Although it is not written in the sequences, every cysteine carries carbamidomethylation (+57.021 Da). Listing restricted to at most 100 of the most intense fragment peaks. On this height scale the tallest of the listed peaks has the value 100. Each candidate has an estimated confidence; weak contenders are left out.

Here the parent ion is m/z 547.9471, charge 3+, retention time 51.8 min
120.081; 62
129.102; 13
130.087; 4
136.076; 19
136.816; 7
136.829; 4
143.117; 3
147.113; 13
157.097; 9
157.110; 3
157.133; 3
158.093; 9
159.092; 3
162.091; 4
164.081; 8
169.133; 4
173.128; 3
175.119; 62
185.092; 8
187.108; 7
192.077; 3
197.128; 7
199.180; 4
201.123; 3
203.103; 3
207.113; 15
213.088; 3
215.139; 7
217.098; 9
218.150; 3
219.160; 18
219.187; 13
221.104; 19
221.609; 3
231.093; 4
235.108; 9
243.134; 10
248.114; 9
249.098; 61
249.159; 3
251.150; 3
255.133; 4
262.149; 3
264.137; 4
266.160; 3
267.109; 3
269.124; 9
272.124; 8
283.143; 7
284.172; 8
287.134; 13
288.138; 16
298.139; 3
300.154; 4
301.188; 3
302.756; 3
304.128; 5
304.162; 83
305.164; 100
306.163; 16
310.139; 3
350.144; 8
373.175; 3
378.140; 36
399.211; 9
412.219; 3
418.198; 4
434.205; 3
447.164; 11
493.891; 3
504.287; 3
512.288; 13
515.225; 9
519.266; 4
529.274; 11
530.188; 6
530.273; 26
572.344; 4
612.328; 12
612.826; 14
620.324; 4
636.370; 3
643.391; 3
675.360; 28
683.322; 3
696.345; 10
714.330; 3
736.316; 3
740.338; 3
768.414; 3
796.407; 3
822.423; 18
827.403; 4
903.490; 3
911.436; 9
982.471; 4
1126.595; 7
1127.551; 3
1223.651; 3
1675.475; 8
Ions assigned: 147.113 [y1 +K]; 284.172 [y2 +H]; 643.391 [y5 +FVI]; 1126.595 [y10]; 1223.651 [y11 +P]; 612.328 [y11(2+)]; 235.108 [b2 +FS]; 129.102 [y1-H2O]; 130.087 [y1-NH3]; 266.160 [y2-H2O]; 217.098 [b2-H2O]; 304.128 [b3-H2O]; 207.113 [a2]; 120.081 [immonium F]; 612.826 [y11(2+) M+1]
Likeliest peptide: FSSPPPN[+0.9840]AAEFVIHK - 0.70
Neutral mass: 1640.819 Da

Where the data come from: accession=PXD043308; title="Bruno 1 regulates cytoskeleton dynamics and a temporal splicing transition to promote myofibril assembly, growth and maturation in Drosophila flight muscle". Material from Drosophila melanogaster was analysed. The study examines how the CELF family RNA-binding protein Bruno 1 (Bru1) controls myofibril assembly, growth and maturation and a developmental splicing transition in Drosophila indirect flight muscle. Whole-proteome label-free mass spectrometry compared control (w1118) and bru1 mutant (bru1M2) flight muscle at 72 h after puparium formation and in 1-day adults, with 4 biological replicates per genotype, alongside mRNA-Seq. Dissected flight muscle (30 flies per sample) processed with iST kit (trypsin); peptides separated on 25 cm C18 nanoLC column, 100 min gradient; Q Exactive HF, data-dependent top-10 acquisition, label-free. Sample conditions: material: flight muscle. The protein sample was treated with trypsin for digestion. Recorded with HCD fragmentation (instrument: Q Exactive HF).